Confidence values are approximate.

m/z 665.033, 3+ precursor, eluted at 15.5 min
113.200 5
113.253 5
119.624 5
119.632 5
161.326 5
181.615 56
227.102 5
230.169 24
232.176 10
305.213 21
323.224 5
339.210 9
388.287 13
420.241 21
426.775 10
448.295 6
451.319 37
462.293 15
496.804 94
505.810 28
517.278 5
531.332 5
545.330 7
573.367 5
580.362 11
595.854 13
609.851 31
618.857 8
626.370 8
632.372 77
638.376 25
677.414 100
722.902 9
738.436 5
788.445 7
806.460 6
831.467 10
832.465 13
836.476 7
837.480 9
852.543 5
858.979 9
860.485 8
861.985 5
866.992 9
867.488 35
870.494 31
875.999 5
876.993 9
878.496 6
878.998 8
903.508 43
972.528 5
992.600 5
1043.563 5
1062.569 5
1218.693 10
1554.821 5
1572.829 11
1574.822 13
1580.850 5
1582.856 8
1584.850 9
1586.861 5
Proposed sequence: [TMTpro]-DK[TMTpro]AS[Phospho]PEPEK[TMTpro], 99%
Mods: a TMTpro tag on the N-terminus, a TMTpro tag on K2, phosphorylation on S4 and a TMTpro tag on K9 | Molecular formula: C66[13C]21H145N14[15N]6O29P | Calculated monoisotopic mass: 1992.0751 Da | Matched intensity: 54% | Backbone bonds with an ion: 8 of 8 | Taxon: Homo sapiens | Measured neutral mass: 1992.077 Da | Order not fixed by the main ion series: none
Annotated peaks:
227.10,int PE
305.21,intact tag
339.21,y3(2+)
420.24,b1
426.78,b2(2+)
451.32,y1
462.29,b3(2+)
496.80,b4-H3PO4(2+)
545.33,b5-H3PO4(2+)
580.36,y2
609.85,b6-H3PO4(2+)
632.37,prec-H3PO4(3+)
677.41,y3
722.90,b8-H3PO4(2+)
738.44,y8-H3PO4(2+)
788.45,y4-H2O
806.46,y4
852.54,b2
903.51,y5
972.53,y6-H3PO4
992.60,b4-H3PO4
1043.56,y7-H3PO4
1218.69,b6-H3PO4

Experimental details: The origin of the sample is Homo sapiens. Sample details: strain: RPE1; material: cells; tmt mix: wild type and Cdh1 mutant, barasertib and untreated. The protein sample was treated with trypsin for digestion. Instrument: Orbitrap Eclipse, HCD.